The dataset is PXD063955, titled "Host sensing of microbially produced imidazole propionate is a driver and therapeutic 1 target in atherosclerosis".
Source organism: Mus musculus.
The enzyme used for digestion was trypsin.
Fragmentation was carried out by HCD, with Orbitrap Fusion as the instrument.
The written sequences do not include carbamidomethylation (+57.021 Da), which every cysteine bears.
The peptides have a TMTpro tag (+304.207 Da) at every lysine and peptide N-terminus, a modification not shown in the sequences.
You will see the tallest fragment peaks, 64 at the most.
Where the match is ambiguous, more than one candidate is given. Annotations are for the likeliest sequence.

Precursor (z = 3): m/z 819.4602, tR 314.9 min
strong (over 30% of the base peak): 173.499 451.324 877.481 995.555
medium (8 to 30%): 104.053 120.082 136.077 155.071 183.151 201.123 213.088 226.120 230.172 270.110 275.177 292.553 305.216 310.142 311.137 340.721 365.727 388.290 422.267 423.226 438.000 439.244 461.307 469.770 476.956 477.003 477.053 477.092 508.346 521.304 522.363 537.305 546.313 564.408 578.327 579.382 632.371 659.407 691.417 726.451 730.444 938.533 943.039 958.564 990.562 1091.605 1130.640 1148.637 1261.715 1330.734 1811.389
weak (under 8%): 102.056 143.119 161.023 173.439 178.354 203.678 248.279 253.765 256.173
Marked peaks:
* 451.324 = y1
* 877.481 = b5
* 995.555 = y6
* 938.533 = y5
* 990.562 = b6
* 691.417 = b3
* 579.382 = y2
* 1148.637 = b8
* 578.327 = b2
* 270.110 = internal-GPD
* 469.770 = y5++
* 1130.640 = b8-H2O
* 120.082 = Imm-F
* 305.216 = whole tag
* 726.451 = y3
* 1330.734 = b10-H2O
* 1091.605 = b7
* 546.313 = y7-NH3++
* 1261.715 = b9
* 102.056 = Imm-E
Proposed sequence: SWIEGLTGLSIGPDFQK
P(correct): 99%
Mass error: -0.8 ppm | Explained intensity: 43% | Cleavages seen: 12 of 16 | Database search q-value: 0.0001 | Source protein: Calponin-2 (Cnn2, Q08093)